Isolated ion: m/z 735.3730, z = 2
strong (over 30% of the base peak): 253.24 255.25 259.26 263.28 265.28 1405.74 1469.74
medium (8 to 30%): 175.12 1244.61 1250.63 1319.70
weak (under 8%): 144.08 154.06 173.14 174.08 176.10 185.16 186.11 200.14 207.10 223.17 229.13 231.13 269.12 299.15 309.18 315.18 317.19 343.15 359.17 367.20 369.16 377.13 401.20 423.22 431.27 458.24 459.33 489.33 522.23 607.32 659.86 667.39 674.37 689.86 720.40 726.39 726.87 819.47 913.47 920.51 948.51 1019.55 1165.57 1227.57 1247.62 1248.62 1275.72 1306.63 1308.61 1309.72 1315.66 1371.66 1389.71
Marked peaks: 175.12: y1, 522.23: y4, 607.32: b3, 720.40: b4, 819.47: b5, 948.51: b6, 1019.55: b7, 458.24: y4-CH4SO, 423.22: y7-H2O²⁺, 913.47: y8-CH4SO, 920.51: a6, 1469.74: precursor
Best match: [TMTpro]-GMNIVEAM[Oxidation]ER
Chance of being right: 0.75
Measured neutral mass: 1468.731 Da

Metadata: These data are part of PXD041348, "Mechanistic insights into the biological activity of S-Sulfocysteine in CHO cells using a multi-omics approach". Sample from Cricetulus griseus. Sample conditions: run type: fraction series; strain: CHO-K1 GS; material: cells; extract: tryptic peptides, high pH reversed-phase fraction; fraction: fraction 2. Proteolytic enzyme: trypsin. The spectra were recorded on timsTOF Pro.